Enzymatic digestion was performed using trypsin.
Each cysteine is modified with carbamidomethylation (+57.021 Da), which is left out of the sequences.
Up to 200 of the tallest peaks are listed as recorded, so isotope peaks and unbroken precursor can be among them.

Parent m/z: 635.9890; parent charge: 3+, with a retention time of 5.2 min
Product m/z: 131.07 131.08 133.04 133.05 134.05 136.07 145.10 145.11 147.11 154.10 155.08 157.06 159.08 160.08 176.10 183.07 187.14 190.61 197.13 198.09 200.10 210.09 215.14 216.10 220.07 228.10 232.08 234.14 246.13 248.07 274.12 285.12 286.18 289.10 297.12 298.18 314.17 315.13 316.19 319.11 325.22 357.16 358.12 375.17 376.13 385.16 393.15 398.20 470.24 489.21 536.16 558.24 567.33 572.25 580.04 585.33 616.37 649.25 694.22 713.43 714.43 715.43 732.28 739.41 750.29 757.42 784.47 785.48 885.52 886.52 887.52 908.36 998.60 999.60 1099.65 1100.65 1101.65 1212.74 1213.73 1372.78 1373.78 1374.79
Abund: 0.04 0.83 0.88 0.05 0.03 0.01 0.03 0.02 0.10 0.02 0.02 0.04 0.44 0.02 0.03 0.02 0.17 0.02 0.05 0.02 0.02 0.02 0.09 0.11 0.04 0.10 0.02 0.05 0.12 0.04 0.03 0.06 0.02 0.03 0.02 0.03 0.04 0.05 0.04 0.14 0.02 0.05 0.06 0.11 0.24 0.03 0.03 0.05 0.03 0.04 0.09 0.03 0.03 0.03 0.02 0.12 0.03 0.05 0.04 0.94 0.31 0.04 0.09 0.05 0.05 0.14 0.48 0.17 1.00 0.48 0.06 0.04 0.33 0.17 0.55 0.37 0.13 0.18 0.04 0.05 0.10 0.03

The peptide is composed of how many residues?
It contains 17 residues.

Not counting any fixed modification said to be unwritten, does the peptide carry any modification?
No modification to report.

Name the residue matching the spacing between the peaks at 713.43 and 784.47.
The spacing of 71.04 matches alanine (A), whose residue mass is 71.04.

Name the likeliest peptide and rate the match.
#1 SACSQCITITAPLRAEK	99%

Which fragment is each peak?
a2 (131.08); immonium C(cam) (133.04); immonium C(cam) M+1 (134.05); y1 (147.11); b2 (159.08); b2 M+1 (160.08); internal-IT-CO (187.14); internal-IT-H2O (197.13); internal-SQ-H2O (198.09); internal-IT (215.14); internal-SQ (216.10); internal-CS-CO (220.07); internal-AC (232.08); internal-CI-CO (246.13); internal-CS (248.07); internal-CI (274.12); internal-ITA (286.18); internal-QC (289.10); internal-TIT-H2O (298.18); internal-TIT (316.19); b3 (319.11); internal-CIT-H2O (357.16); internal-CSQ-H2O (358.12); internal-CIT (375.17); internal-CSQ (376.13); internal-SQCI (489.21); internal-CSQC (536.16); internal-PLRAE (567.33); y5 (616.37); b6 (694.22); y6 (713.43); y6 M+1 (714.43); y6 M+2 (715.43); y7 (784.47); y7 M+1 (785.48); y8 (885.52); y8 M+1 (886.52); y8 M+2 (887.52); b8 (908.36); y9 (998.60); y9 M+1 (999.60); y10 (1099.65); y10 M+1 (1100.65); y10 M+2 (1101.65); y11 (1212.74); y12 (1372.78)

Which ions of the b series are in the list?
b2, b3, b6 and b8.

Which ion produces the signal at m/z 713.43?
m/z 713.43 is due to y6, that is, the last 6 residues (PLRAEK), charge 1+.

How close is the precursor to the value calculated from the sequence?
Calculation gives m/z 635.9889, hence an error of +0.2 ppm.

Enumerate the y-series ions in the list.
y1, y5, y6, y7, y8, y9, y10, y11 and y12.